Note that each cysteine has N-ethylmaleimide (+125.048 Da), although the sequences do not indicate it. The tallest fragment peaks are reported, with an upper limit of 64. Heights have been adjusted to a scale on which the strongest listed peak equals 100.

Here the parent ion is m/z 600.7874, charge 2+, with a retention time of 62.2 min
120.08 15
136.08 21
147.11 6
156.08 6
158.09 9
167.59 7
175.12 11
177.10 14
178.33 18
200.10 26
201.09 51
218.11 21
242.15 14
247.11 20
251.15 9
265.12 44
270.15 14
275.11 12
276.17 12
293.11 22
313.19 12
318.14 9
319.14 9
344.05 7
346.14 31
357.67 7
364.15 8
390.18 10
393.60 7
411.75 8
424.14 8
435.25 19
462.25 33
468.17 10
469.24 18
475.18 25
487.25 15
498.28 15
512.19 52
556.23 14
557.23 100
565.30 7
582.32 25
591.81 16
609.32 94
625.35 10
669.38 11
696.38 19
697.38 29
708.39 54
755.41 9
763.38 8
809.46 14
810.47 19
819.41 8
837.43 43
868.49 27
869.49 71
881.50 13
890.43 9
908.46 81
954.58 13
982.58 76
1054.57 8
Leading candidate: EYAEVFWTR
Match confidence: 99%
Alternatives: none found
Molecular formula: C57H77N13O16; Precursor error: -0.7 ppm; Share of listed intensity explained: 36%; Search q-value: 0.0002; Residues whose order the peaks leave open: E1-Y2
Identified fragments:
- 120.08: imm F
- 136.08: imm Y
- 158.09: y(1)-NH3+
- 175.12: y(1)+
- 265.12: a(2)+
- 275.11: b(2)-H2O+
- 276.17: y(2)+
- 293.11: b(2)+
- 346.14: b(3)-H2O+
- 364.15: b(3)+
- 462.25: y(3)+
- 475.18: b(4)-H2O+
- 609.32: y(4)+
- 708.39: y(5)+
- 819.41: y(6)-H2O+
- 837.43: y(6)+
- 908.46: y(7)+

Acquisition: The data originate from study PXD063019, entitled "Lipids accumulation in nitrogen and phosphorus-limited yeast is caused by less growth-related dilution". Species listed for the study: Yarrowia lipolytica and Rhodotorula toruloides. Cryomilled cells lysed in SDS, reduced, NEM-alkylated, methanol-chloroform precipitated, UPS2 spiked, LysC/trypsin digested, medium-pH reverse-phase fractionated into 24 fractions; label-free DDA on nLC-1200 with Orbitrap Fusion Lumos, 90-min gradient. Conditions of this sample: strain: IFO0880; material: cells; method: label-free data-dependent acquisition, Orbitrap Fusion Lumos. Proteins were cut into peptides with trypsin. Tandem mass spectra were obtained by HCD.